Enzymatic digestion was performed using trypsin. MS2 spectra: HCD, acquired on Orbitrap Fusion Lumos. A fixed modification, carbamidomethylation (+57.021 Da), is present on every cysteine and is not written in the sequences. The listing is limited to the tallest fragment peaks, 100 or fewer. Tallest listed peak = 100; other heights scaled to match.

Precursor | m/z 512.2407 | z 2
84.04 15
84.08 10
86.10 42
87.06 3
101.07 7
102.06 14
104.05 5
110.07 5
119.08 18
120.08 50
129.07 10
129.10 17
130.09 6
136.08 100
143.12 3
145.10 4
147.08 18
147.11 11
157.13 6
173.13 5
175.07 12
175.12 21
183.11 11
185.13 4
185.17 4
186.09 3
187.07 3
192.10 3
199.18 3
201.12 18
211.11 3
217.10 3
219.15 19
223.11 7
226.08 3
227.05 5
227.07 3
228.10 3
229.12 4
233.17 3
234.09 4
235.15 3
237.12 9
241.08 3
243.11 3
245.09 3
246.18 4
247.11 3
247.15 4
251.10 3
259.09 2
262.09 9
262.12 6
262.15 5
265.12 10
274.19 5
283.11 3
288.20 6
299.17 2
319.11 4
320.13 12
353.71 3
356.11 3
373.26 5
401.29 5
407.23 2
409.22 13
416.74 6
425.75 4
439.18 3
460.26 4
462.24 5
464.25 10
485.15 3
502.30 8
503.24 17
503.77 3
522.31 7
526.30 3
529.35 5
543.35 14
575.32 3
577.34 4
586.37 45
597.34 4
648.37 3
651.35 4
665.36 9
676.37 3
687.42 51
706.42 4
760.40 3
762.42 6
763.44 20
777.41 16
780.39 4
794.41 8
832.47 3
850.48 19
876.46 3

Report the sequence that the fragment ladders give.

The neutral mass is 1022.467 Da for the 2+ precursor at m/z 512.2407.

y ions: C-terminus first, starting mass water plus a proton (19.018):
y1 175.12: +156.10 = R
y2 262.15: +87.03 = S
y3 409.22: +147.07 = F
y4 522.31: +113.09 = L/I
y5 651.35: +129.04 = E
y6 780.39: +129.04 = E
What is left from the last y ion to MH+: 243.08 = a gap that could be D + Q, or E + N, or G + W

So far the sequence reads <gap 243.08>EELFSR, with masses in place of the unread parts. Read L as L or I.

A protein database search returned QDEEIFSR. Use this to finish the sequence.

The gap of 243.08 is QD, calculated 243.086.
Peptide mass: 1022.467 Da (calculated).

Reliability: almost certain
Matched peaks:
- Imm-F, 120.08
- Imm-L/I, 86.10
- y1, 175.12
- precursor-H2O(2+), 503.24
- Imm-E-H2O, 84.04
- Imm-E, 102.06
- y3, 409.22
- a1, 101.07
- y4, 522.31
- y2, 262.15
- y5, 651.35
- y6, 780.39
- b2-NH3, 227.07
- b2-H2O, 226.08
- b3-NH3, 356.11
- b4-NH3, 485.15